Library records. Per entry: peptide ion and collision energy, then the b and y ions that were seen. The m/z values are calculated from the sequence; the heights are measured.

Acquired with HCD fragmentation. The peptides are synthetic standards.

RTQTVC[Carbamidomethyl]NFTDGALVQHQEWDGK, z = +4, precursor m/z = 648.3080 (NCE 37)
(147.11, 24) (y1)
(193.61, 2) (b3²⁺)
(204.13, 63) (y2)
(244.13, 4) (b4²⁺)
(258.16, 7) (b2)
(293.67, 6) (b5²⁺)
(319.16, 25) (y3)
(386.21, 28) (b3)
(450.20, 7) (y7²⁺)
(487.26, 78) (b4)
(504.24, 19) (b8²⁺)
(505.24, 33) (y4)
(554.76, 3) (b9²⁺)
(563.77, 11) (y9²⁺)
(586.33, 100) (b5)
(620.31, 12) (y10²⁺)
(634.28, 21) (y5)
(655.83, 5) (y11²⁺)
(684.34, 25) (y12²⁺)
(732.85, 2) (b13²⁺)
(741.85, 18) (y13²⁺)
(746.36, 40) (b6)
(762.34, 21) (y6)
(792.38, 19) (y14²⁺)
(815.37, 5) (b21³⁺)
(860.40, 73) (b7)
(865.91, 3) (y15²⁺)
(899.40, 35) (y7)
(1007.47, 7) (b8)
(1027.46, 18) (y8)
(1108.52, 3) (b9)
(1126.53, 23) (y9)
(1239.61, 12) (y10)
(1280.57, 2) (b11)
(1367.67, 4) (y12)

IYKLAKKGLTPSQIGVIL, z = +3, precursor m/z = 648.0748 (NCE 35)
(132.10, 75) (y1)
(245.19, 100) (y2)
(277.15, 23) (b2)
(405.25, 17) (b3)
(518.33, 26) (b4)
(589.37, 18) (b5)
(650.90, 9) (b12²⁺)
(714.93, 51) (b13²⁺)
(717.47, 7) (b6)
(771.47, 15) (b14²⁺)
(799.99, 53) (b15²⁺)
(849.52, 26) (b16²⁺)
(1116.71, 14) (b10)

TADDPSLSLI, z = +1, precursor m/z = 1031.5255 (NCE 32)
(173.09, 33) (b2)
(245.19, 6) (y2)
(288.12, 22) (b3)
(403.15, 100) (b4)
(445.30, 5) (y4)
(500.20, 18) (b5)
(587.23, 51) (b6)
(629.39, 61) (y6)
(700.31, 86) (b7)
(787.35, 64) (b8)
(900.43, 29) (b9)

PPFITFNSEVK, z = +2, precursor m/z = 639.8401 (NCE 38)
(147.11, 100) (y1)
(195.11, 9) (b2)
(246.18, 53) (y2)
(342.18, 33) (b3)
(455.27, 37) (b4)
(462.26, 20) (y4)
(556.31, 25) (b5)
(576.30, 21) (y5)
(591.31, 10) (y10²⁺)
(703.38, 14) (b6)
(723.37, 17) (y6)
(817.42, 17) (b7)
(824.41, 38) (y7)
(904.46, 8) (b8)
(937.50, 29) (y8)
(1033.50, 14) (b9)
(1084.57, 22) (y9)
(1181.62, 14) (y10)